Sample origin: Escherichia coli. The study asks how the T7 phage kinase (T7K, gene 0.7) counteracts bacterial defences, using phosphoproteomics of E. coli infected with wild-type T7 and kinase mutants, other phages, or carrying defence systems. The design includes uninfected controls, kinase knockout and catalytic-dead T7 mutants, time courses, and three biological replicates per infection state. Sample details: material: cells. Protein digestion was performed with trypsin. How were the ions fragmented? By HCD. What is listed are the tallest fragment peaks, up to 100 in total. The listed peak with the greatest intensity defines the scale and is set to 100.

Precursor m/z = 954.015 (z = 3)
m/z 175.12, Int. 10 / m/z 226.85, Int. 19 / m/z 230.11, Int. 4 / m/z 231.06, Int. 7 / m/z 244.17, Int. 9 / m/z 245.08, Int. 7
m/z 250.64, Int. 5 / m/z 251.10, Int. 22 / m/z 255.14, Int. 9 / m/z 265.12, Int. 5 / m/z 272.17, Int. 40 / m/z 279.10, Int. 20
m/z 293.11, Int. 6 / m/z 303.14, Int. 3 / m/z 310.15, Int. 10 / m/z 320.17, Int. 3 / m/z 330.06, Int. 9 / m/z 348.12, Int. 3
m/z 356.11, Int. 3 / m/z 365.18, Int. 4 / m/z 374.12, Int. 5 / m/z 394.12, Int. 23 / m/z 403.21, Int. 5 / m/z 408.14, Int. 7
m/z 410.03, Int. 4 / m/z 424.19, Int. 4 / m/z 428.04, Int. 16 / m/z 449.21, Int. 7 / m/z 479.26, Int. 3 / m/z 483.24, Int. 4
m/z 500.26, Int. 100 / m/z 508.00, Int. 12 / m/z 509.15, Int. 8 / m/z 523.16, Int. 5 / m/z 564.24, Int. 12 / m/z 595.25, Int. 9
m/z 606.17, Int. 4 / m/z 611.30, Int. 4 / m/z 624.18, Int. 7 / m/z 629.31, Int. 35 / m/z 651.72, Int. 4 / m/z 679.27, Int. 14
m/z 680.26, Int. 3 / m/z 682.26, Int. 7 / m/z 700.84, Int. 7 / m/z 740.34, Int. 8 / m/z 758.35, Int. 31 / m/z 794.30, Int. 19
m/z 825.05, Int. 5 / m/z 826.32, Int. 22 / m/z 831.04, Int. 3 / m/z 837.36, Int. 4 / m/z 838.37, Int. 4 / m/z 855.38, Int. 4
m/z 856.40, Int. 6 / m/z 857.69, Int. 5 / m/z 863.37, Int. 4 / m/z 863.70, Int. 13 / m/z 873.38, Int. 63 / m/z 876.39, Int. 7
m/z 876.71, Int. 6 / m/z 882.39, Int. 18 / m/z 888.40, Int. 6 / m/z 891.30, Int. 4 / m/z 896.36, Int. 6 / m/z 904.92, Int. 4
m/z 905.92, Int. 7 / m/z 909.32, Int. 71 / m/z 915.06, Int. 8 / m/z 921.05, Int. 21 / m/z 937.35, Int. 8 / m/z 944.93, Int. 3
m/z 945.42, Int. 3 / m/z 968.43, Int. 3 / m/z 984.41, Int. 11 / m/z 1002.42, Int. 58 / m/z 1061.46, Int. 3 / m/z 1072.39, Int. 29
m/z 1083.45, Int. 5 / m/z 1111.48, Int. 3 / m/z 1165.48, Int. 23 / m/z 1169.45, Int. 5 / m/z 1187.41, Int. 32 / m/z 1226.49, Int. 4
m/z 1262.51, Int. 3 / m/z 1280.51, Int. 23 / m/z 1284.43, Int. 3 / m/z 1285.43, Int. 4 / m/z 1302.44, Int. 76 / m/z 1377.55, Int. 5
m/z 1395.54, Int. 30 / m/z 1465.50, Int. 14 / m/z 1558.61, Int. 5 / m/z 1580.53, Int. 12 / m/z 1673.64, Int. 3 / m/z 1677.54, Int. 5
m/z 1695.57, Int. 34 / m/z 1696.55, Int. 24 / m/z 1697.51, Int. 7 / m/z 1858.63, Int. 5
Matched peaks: 175.12 y1 | 231.06 internal DD | 245.08 internal ED | 250.64 y4(2+) | 251.10 internal DY-CO | 255.14 y2-NH3 | 265.12 internal YE-CO | 272.17 y2 | 279.10 internal DY | 293.11 internal YE | 320.17 b2 | 356.11 internal EDE-H2O | 374.12 internal EDE | 394.12 internal DDY | 403.21 y3 | 408.14 internal YED | 449.21 b3 | 483.24 y4-NH3 | 500.26 y4 | 509.15 internal DDDY | 523.16 internal YEDD | 564.24 b4 | 611.30 y5-H2O | 629.31 y5 | 651.72 b10(2+) | 679.27 b5 | 740.34 y6-H2O | 758.35 y6 | 794.30 b6 | 873.38 y7 | 909.32 b7 | 984.41 y8-H2O | 1002.42 y8 | 1072.39 b8 | 1165.48 y9 | 1187.41 b9 | 1262.51 y10-H2O | 1280.51 y10 | 1284.43 b10-H2O | 1285.43 b10-NH3 | 1302.44 b10 | 1395.54 y11 | 1465.50 b11 | 1558.61 y12 | 1580.53 b12 | 1673.64 y13 | 1677.54 b13-H2O | 1695.57 b13 | 1858.63 b14
Rank 1: RYEDDDDYDDYDDYEDEEPMPR [secure]
Mods: none
Elemental formula: C119H158N28O53S
Backbone bonds with an ion: 20 of 21
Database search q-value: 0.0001
From protein: Penicillin-binding protein 1B (mrcB, P02919)
Order taken from the database: R1-Y2